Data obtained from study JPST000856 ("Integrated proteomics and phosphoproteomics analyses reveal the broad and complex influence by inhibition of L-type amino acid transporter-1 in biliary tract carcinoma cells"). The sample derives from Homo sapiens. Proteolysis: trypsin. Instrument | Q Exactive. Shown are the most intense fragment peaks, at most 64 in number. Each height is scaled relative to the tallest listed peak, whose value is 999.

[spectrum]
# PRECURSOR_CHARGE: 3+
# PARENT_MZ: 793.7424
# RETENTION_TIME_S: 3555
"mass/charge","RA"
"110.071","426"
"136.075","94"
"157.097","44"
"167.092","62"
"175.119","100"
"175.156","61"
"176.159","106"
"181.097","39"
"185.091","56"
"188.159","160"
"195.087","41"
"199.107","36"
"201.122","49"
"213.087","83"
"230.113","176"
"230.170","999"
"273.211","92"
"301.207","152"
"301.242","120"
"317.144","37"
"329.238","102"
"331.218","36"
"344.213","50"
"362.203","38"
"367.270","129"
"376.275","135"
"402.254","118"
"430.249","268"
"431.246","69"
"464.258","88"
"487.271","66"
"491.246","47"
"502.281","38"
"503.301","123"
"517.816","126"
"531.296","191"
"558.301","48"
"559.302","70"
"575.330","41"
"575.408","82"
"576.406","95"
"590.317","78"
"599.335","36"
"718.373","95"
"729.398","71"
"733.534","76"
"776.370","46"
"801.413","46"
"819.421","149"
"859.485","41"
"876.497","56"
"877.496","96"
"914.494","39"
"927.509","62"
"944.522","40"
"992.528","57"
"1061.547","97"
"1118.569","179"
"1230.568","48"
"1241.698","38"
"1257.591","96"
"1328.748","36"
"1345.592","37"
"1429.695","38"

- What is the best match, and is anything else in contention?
  [TMT6plex]-AETPTAAEDDN[Deamidated]EGDK[TMT6plex]K[TMT6plex] (98%)

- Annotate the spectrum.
  tag ion	230.17
a1	273.21
b1	301.21
y2++	367.27
y1	376.28
a2	402.25
b2	430.25
a3	503.30
y5++	517.82
b3	531.30
y6++	575.33
b5	729.40
y2	733.53
b10	1230.57
b11	1345.59

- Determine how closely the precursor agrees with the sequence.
  The calculated value is m/z 793.7425, and the resulting error is -0.2 ppm.

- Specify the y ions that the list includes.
  y1, y2, y5 and y6.